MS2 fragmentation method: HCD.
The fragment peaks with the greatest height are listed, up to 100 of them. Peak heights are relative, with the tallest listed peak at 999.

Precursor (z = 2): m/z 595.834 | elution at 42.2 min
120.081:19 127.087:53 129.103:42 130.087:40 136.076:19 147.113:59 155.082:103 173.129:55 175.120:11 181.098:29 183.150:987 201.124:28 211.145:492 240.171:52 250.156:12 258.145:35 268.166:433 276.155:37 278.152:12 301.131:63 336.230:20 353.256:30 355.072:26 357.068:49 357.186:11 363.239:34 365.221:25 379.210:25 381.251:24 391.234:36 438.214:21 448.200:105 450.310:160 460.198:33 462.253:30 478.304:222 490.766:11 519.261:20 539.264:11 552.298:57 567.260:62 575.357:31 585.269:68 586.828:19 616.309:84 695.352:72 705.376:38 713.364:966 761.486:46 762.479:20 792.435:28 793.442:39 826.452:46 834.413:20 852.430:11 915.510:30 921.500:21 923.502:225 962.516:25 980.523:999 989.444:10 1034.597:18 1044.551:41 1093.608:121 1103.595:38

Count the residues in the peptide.
A total of 11 residues.

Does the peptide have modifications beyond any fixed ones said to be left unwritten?
None to report.

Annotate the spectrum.
147.113 (y1) | 276.155 (y2) | 519.261 (y4) | 616.309 (y5) | 713.364 (y6) | 357.186 (y6 2+) | 826.452 (y7) | 923.502 (y8) | 462.253 (y8 2+) | 980.523 (y9) | 490.766 (y9 2+) | 1093.608 (y10) | 211.145 (b2) | 268.166 (b3) | 365.221 (b4) | 478.304 (b5) | 575.357 (b6) | 915.510 (b9) | 1044.551 (b10) | 129.103 (y1-H2O) | 130.087 (y1-NH3) | 258.145 (y2-H2O) | 695.352 (y6-H2O) | 962.516 (y9-H2O) | 250.156 (b3-H2O) | 183.150 (a2) | 240.171 (a3) | 450.310 (a5) | 586.828 (parent-H2O 2+) | 127.087 (int. GP-CO) | 155.082 (int. GP) | 381.251 (int. LGPL) | 438.214 (int. PPGW) | 567.260 (int. PPGWE)

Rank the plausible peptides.
PLGPLPPGWEK (0.99)

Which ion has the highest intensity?
The peak at m/z 980.523 is y9: the last 9 residues (GPLPPGWEK), charge 1+.

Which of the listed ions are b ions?
b2, b3, b4, b5, b6, b9 and b10.